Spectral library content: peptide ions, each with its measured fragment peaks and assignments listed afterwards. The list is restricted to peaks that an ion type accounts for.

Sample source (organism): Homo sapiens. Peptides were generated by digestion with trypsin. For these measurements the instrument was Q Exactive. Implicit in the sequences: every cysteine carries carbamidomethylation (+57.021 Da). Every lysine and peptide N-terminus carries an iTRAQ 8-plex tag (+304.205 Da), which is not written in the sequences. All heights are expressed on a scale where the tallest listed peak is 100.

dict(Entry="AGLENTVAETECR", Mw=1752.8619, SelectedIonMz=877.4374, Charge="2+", productMz=np.array([112.087,133.044,158.092,171.112,175.119,305.212,318.123,335.150,348.255,376.250,433.272,518.362,546.355,565.240,675.397,694.281,765.319,789.442,864.387,868.929,872.471,890.488,965.436,989.558,1060.591,1062.453,1079.481,1191.503,1208.527,1321.603,1378.624]), i=np.array([8,8,15,6,38,22,24,71,13,100,59,23,25,37,19,12,26,13,15,8,7,13,15,10,11,8,24,6,22,7,44]), ann=["imm(R-NH3)","imm(C(cam))","y1-NH3","internal GL","y1","tag ion","y2-NH3","y2","a1","b1","b2","a3","b3","y4","b4","y5","y6","b5","y7","precursor-NH3++","b6-H2O","b6","y8","b7","b8","y9-NH3","y9","y10-NH3","y10","y11","y12"])
Est. probability: 0.99

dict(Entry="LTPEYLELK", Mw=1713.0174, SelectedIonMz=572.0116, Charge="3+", productMz=np.array([102.055,136.076,305.209,390.167,390.299,418.294,451.315,501.331,519.344,564.399,675.434,693.443,717.444,745.437,880.506,908.501]), i=np.array([10,77,27,5,7,61,100,22,33,34,6,11,6,45,8,22]), ann=["imm(E)","imm(Y)","tag ion","internal PEY","a1","b1","y1","b2-H2O","b2","y2","y3-H2O","y3","a4","b4","a5","b5"])
Est. probability: 0.99

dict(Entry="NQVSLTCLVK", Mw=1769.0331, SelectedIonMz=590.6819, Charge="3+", productMz=np.array([101.071,133.043,262.085,305.209,419.252,451.315,519.317,547.312,550.384,618.382,646.380,663.468,715.400,733.412,823.502,828.489,846.500,885.516,929.532]), i=np.array([7,19,7,15,38,100,8,69,55,6,41,15,42,37,7,6,11,6,12]), ann=["imm(Q)","imm(C(cam))","internal TC","tag ion","b1","y1","y6++","b2","y2","a3","b3","y3","b4-H2O","b4","y4","b5-H2O","b5","precursor++","b6-H2O"])
Est. probability: 0.99